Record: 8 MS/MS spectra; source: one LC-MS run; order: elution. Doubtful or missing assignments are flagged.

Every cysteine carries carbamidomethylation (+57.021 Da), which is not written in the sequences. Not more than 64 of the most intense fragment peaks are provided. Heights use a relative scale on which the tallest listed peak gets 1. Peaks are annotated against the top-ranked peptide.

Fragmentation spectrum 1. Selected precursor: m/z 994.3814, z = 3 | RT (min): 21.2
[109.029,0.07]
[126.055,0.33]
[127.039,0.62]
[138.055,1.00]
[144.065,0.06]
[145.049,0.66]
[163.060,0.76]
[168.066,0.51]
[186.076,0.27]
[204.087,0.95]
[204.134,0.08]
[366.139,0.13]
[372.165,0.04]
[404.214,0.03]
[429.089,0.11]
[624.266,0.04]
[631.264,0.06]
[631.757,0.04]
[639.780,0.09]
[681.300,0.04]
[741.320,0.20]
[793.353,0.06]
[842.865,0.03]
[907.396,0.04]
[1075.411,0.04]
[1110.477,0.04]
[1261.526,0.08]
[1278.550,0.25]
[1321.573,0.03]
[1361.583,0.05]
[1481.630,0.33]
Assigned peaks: 138.055 is HexNAc fragment oxonium | 144.065 is HexNAc fragment oxonium | 168.066 is HexNAc-2H2O oxonium | 186.076 is HexNAc-H2O oxonium | 204.087 is HexNAc oxonium | 204.134 is y2 | 366.139 is HexHexNAc oxonium | 372.165 is b3 | 404.214 is y4 | 639.780 is Y0(2+) | 741.320 is Y1(2+) | 793.353 is y8 | 842.865 is Y2(2+) | 907.396 is y9 | 1075.411 is b10 | 1278.550 is Y0 | 1481.630 is Y1
Peptide: FSHN[Glycan:HexNAc2Hex8]GTCAAEGK (confidence 0.90)
Matched intensity: 59%
Source protein: Complement factor I (Cfi, Q61129)

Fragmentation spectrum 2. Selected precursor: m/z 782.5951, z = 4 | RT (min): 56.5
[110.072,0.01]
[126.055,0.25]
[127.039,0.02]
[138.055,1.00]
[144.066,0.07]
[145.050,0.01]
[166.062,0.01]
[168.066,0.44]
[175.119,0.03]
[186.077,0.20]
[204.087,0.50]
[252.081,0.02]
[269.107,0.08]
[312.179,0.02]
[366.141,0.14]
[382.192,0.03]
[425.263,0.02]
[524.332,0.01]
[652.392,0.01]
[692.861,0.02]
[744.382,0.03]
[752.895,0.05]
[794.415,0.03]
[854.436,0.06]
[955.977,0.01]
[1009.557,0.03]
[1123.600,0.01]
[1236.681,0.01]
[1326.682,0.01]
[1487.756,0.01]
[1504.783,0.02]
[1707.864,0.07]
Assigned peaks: 110.072 is Imm-H | 138.055 is HexNAc fragment oxonium | 144.066 is HexNAc fragment oxonium | 168.066 is HexNAc-2H2O oxonium | 175.119 is y1 | 186.077 is HexNAc-H2O oxonium | 204.087 is HexNAc oxonium | 269.107 is b2 | 312.179 is y2 | 366.141 is HexHexNAc oxonium | 382.192 is b3 | 425.263 is y3 | 524.332 is y4 | 652.392 is y5 | 752.895 is Y0(2+) | 854.436 is Y1(2+) | 955.977 is Y2(2+) | 1009.557 is y9 | 1123.600 is y10 | 1236.681 is y11 | 1504.783 is Y0 | 1707.864 is Y1
Peptide: MHLN[Glycan:HexNAc4Hex5]GSNVQVLHR (confidence 0.90)
Matched intensity: 87%
Source protein: Prolow-density lipoprotein receptor-related protein 1 (Lrp1, Q91ZX7)

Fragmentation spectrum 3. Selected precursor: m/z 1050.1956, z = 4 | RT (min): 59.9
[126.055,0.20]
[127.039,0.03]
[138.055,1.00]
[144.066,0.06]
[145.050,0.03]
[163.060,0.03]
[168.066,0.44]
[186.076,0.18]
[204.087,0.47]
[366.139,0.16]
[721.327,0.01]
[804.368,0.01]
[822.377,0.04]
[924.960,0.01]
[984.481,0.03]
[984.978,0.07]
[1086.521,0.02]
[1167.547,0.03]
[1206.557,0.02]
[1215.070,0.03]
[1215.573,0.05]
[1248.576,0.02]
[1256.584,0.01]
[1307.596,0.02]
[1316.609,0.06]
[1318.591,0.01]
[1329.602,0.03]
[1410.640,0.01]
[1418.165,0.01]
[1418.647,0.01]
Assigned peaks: nothing assigned
Peptide: no peptide assigned

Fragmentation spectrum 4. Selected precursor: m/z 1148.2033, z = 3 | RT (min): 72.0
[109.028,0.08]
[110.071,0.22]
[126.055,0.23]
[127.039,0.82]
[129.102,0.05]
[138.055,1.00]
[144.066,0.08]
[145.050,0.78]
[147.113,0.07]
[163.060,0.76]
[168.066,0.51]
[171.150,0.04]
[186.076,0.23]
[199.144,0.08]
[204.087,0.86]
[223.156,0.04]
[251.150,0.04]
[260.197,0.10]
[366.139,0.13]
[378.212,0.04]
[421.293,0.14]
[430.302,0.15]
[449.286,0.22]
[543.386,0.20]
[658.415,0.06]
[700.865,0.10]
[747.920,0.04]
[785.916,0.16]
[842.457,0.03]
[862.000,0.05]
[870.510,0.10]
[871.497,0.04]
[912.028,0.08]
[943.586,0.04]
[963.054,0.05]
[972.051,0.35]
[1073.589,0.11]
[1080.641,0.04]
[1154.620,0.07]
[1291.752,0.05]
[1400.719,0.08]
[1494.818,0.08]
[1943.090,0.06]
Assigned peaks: 110.071 is Imm-H | 129.102 is y1-H2O | 138.055 is HexNAc fragment oxonium | 144.066 is HexNAc fragment oxonium | 147.113 is y1 | 168.066 is HexNAc-2H2O oxonium | 171.150 is a2 | 186.076 is HexNAc-H2O oxonium | 199.144 is b2 | 204.087 is HexNAc oxonium | 223.156 is LH-CO internal | 251.150 is LH internal | 260.197 is y2 | 366.139 is HexHexNAc oxonium | 421.293 is a4 | 430.302 is y4 | 449.286 is b4 | 543.386 is y5 | 658.415 is y6 | 870.510 is Y0(2+) | 943.586 is y9 | 972.051 is Y1(2+) | 1073.589 is Y2(2+) | 1080.641 is y10 | 1154.620 is Y3(2+) | 1943.090 is Y1
Peptide: VVLHPN[Glycan:HexNAc2Hex8]HSVVDIGLIK (confidence 0.90)
Matched intensity: 59%
Source protein: Haptoglobin (Hp, Q61646)

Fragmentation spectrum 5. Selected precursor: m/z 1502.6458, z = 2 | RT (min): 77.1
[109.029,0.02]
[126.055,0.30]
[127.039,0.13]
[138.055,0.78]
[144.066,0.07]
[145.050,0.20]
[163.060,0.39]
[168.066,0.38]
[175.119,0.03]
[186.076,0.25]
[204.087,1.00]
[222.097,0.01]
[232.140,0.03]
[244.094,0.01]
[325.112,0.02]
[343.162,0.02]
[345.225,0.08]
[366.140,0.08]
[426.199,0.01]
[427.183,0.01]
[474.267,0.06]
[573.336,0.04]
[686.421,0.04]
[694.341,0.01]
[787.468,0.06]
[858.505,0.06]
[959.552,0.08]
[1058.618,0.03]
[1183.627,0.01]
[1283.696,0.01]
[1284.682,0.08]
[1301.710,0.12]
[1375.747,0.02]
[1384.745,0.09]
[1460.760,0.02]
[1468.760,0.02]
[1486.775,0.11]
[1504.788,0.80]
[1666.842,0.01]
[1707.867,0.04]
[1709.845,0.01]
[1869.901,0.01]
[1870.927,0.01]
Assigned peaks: 138.055 is HexNAc fragment oxonium | 144.066 is HexNAc fragment oxonium | 168.066 is HexNAc-2H2O oxonium | 175.119 is y1 | 186.076 is HexNAc-H2O oxonium | 204.087 is HexNAc oxonium | 232.140 is y2 | 244.094 is b2 | 343.162 is b3 | 345.225 is y3 | 366.140 is HexHexNAc oxonium | 426.199 is b4-H2O | 427.183 is b4-NH3 | 474.267 is y4 | 573.336 is y5 | 686.421 is y6 | 787.468 is y7 | 858.505 is y8 | 959.552 is y9 | 1058.618 is y10 | 1301.710 is Y0 | 1504.788 is Y1 | 1707.867 is Y2
Peptide: EN[Glycan:HexNAc2Hex8]VTATLVELGR (confidence 0.90)
Matched intensity: 73%

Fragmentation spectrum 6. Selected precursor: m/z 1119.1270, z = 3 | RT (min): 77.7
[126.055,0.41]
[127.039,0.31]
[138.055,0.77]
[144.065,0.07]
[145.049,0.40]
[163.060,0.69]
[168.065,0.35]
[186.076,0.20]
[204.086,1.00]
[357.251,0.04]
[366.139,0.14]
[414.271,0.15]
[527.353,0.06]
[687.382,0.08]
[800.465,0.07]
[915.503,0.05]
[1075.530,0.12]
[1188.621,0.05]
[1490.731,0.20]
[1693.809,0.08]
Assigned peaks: 138.055 is HexNAc fragment oxonium | 144.065 is HexNAc fragment oxonium | 168.065 is HexNAc-2H2O oxonium | 186.076 is HexNAc-H2O oxonium | 204.086 is HexNAc oxonium | 357.251 is y3 | 366.139 is HexHexNAc oxonium | 414.271 is y4 | 527.353 is y5 | 687.382 is y6 | 800.465 is y7 | 915.503 is y8 | 1075.530 is y9 | 1188.621 is y10 | 1490.731 is Y0 | 1693.809 is Y1
Peptide: N[Glycan:HexNAc2Hex9]STLCDLCIGPLK (confidence 0.90)
Matched intensity: 65%

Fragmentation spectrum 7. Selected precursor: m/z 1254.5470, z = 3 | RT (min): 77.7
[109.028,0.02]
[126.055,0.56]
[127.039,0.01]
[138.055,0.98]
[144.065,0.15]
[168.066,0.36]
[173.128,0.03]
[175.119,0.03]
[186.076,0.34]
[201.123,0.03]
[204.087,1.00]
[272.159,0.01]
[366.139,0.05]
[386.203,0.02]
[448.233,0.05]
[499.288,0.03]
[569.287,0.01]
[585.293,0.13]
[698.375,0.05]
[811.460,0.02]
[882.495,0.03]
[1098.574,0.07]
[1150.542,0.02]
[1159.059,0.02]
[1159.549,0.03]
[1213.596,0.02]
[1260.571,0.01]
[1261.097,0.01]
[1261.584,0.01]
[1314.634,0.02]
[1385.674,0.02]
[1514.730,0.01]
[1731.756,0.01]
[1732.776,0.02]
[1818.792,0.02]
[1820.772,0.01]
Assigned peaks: 138.055 is HexNAc fragment oxonium | 144.065 is HexNAc fragment oxonium | 168.066 is HexNAc-2H2O oxonium | 173.128 is a2 | 175.119 is y1 | 186.076 is HexNAc-H2O oxonium | 201.123 is b2 | 204.087 is HexNAc oxonium | 272.159 is b3 | 366.139 is HexHexNAc oxonium | 386.203 is b4 | 448.233 is y3 | 499.288 is b5 | 569.287 is b6-NH3 | 585.293 is y4 | 698.375 is y5 | 811.460 is y6 | 882.495 is y7 | 1098.574 is y9 | 1159.059 is Y0(2+) | 1213.596 is y10 | 1260.571 is Y1(2+) | 1314.634 is y11 | 1385.674 is y12 | 1514.730 is y13 | 1731.756 is y15 | 1732.776 is b17 | 1818.792 is y16
Peptide: TVANLSGCEATDSEALIHCLR, glycosylated (about 1445 Da of glycan, composition uncertain) (confidence 0.90)

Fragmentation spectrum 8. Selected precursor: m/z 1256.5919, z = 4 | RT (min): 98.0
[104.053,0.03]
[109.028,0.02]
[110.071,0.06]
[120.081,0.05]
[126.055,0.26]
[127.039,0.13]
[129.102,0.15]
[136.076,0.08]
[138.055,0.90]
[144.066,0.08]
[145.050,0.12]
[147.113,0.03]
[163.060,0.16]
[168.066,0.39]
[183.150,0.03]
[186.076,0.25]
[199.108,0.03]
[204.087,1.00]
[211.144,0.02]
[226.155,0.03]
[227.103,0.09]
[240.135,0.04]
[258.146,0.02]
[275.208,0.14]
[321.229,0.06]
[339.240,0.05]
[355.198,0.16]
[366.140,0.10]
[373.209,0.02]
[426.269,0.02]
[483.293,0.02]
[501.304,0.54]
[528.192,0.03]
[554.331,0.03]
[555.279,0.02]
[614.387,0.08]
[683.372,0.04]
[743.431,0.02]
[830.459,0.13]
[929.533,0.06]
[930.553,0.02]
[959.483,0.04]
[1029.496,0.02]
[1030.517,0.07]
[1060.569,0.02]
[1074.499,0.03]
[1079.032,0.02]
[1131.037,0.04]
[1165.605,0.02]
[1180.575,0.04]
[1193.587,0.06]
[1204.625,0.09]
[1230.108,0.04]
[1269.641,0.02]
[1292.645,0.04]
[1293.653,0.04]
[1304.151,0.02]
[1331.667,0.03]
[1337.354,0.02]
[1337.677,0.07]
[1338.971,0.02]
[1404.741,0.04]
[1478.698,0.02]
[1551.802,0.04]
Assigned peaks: 104.053 is Imm-M | 110.071 is Imm-H | 120.081 is Imm-F | 129.102 is y1-H2O | 136.076 is Imm-Y | 138.055 is HexNAc fragment oxonium | 144.066 is HexNAc fragment oxonium | 147.113 is y1 | 168.066 is HexNAc-2H2O oxonium | 183.150 is PL-CO internal | 186.076 is HexNAc-H2O oxonium | 199.108 is PE-CO internal | 204.087 is HexNAc oxonium | 211.144 is PL internal | 226.155 is b2 | 227.103 is PE internal | 240.135 is EK-H2O internal | 258.146 is EK internal | 275.208 is y2 | 321.229 is b3-H2O | 339.240 is b3 | 355.198 is PEK internal | 366.140 is HexHexNAc oxonium | 426.269 is b4 | 483.293 is y4-H2O | 501.304 is y4 | 528.192 is Hex2HexNAc oxonium | 554.331 is b5 | 555.279 is PLSQE internal | 614.387 is y5 | 683.372 is b6 | 743.431 is y6 | 830.459 is y7 | 929.533 is y8 | 959.483 is b8 | 1029.496 is b19(2+) | 1030.517 is b9 | 1060.569 is y9 | 1079.032 is b20(2+) | 1165.605 is y22(2+) | 1193.587 is b10 | 1204.625 is y11 | 1269.641 is Y0(3+) | 1292.645 is b11 | 1293.653 is b24-NH3(2+) | 1337.354 is Y1(3+) | 1337.677 is Y1(3+) iso1 | 1404.741 is y13 | 1551.802 is y14
Peptide: KPLSQEFEAYVN[Glycan:HexNAc2Hex5]ASGEHGIVVFSLGSMVSEIPEKK (confidence 0.90)
Matched intensity: 85%

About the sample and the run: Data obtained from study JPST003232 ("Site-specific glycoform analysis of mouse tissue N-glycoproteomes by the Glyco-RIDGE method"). Organism(s): Mus musculus. The study maps site-specific N-glycoforms across six mouse tissues (kidney, liver, pancreas, spleen, stomach, testis) to compare glycan heterogeneity between tissues. It uses an MS1-based glycopeptide detection method (Glyco-RIDGE). Glycopeptides were desialylated and some were fractionated on reversed-phase (ODS) before LC-MS. Conditions of this sample: material: liver. The enzyme used for digestion was trypsin. Data were collected on LTQ Orbitrap Velos.